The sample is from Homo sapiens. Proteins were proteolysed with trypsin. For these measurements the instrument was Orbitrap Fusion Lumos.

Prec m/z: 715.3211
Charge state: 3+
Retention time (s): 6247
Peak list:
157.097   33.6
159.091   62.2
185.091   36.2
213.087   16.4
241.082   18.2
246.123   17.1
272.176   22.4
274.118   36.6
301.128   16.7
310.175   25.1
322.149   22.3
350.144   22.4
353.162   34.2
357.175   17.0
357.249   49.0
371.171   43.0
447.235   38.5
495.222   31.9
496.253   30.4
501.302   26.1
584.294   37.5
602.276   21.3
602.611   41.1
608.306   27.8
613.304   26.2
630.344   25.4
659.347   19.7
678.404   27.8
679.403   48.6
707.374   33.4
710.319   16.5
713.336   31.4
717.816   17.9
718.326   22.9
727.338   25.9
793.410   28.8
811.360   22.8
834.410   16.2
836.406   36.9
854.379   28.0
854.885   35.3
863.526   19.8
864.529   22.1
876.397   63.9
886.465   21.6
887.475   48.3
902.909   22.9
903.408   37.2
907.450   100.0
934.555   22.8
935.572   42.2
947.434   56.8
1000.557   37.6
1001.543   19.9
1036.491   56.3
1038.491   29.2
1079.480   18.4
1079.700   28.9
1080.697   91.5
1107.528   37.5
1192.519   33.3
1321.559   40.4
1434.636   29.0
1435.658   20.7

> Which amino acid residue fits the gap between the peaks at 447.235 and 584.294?
The two peaks differ by 137.059; this matches histidine (H), residue mass 137.059.

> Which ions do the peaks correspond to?
y2 at 310.18; y3 at 447.24; y4 at 584.29; y5 at 713.34; y5++ at 357.18; y6 at 876.40; y7 at 947.43; y9 at 1192.52; y10 at 1321.56; y11 at 1434.64; y13++ at 854.38; y14++ at 902.91; y14+++ at 602.28; b2 at 241.08; b6 at 710.32; a2 at 213.09; PSW-H2O internal at 353.16; PSW internal at 371.17; PSWLEN internal at 727.34; immonium W at 159.09; y14+++ iso1 at 602.61; y13++ iso1 at 854.89; y14++ iso1 at 903.41

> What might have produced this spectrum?
[-17.0265]-QEVPSWLENMAYEHHYK
Reliability: 99%